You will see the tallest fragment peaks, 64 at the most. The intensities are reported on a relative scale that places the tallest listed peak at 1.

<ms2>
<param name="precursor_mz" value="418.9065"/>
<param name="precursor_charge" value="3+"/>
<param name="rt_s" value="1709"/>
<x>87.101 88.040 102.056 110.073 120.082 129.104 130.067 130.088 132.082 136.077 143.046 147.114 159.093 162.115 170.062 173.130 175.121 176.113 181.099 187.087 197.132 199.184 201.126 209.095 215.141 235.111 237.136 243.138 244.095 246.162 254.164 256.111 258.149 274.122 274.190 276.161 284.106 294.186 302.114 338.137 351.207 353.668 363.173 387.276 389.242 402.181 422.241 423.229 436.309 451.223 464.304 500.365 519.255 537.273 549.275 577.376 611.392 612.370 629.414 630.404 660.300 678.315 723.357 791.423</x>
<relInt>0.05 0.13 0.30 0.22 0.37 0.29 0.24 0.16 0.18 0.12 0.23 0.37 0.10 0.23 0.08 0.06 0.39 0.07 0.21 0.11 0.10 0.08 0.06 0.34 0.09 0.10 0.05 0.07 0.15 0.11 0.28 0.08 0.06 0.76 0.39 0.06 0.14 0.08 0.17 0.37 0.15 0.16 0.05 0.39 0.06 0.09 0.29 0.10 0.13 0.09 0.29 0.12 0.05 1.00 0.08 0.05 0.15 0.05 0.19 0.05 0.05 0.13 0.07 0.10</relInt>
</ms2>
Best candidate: RPPILEC[Carbamidomethyl]LEK
Match confidence: near certain, 99%
Modifications: carbamidomethylation on C7 | Formula: C55H95N15O16S | Share of listed intensity explained: 25% | Backbone bonds with an ion: 8 of 9 | Source protein: Remodeling and spacing factor 1 (RSF1, Q96T23) | Species: Homo sapiens | Precursor neutral mass: 1253.698 Da | Residues the ladder does not order: R1-P2
Ions assigned:
102.056  imm. E
129.104  y1-H2O
130.067  y2-NH3^2
130.088  y1-NH3
147.114  y1
176.113  b3^2
237.136  b2-NH3
254.164  b2
258.149  y2-H2O
276.161  y2
351.207  b3
389.242  y3
436.309  a4
464.304  b4
549.275  y4
577.376  b5
660.300  y5-H2O
678.315  y5

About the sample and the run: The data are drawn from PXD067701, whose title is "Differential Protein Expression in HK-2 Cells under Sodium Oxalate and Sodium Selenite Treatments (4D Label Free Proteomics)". Source organism: Homo sapiens. The sample: strain: HK-2; material: cells. The peptides come from proteins digested with trypsin. The peptide ions were fragmented by HCD; the mass spectrometer was Q Exactive.